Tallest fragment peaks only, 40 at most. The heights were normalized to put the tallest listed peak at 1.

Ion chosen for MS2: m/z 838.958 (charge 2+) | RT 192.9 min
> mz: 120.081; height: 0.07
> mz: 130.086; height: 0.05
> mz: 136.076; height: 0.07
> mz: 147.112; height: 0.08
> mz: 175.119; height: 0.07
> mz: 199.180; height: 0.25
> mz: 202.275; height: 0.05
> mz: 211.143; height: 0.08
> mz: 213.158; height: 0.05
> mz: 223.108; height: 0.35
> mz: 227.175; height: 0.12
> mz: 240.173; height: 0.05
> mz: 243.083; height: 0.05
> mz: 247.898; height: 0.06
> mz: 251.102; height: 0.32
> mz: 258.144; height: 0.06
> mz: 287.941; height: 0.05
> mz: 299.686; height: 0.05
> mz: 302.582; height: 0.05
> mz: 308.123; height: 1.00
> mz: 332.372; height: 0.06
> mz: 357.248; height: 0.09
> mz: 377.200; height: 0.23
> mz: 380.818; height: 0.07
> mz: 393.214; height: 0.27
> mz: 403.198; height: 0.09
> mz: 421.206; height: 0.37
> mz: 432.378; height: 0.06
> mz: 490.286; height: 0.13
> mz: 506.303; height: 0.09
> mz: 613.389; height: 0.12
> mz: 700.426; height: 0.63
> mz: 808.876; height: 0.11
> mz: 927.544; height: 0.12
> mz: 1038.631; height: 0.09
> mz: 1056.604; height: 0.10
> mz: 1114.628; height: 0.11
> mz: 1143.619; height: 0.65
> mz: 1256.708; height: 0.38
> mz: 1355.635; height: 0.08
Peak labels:
130.086: y1-NH3
136.076: imm Y
147.112: y1
199.180: int. LI-CO
211.143: int. LP
223.108: a2
227.175: int. LI
251.102: b2
258.144: y2-H2O
308.123: b3
377.200: y3
393.214: a4
403.198: b4-H2O
421.206: b4
490.286: y4
700.426: y6
927.544: y8
1056.604: y9
1143.619: y10
1256.708: y11
Candidate: SYGLISENLPLLTEK
Match probability: 0.99
Modifications: none | Monoisotopic mass: 1675.9033 Da | Cleavages seen: 10 of 14 | Order taken from the database: S1-Y2, N8-L9, P10-L11, T13-E14

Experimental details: Sample origin: Homo sapiens. Experimental condition: strain: K562; treatment: none (nuclear proteome); extract: nuclear extract, FASP digest; method: label-free, SAX fractionation; fraction: SAX pH 6. Fragmented by HCD.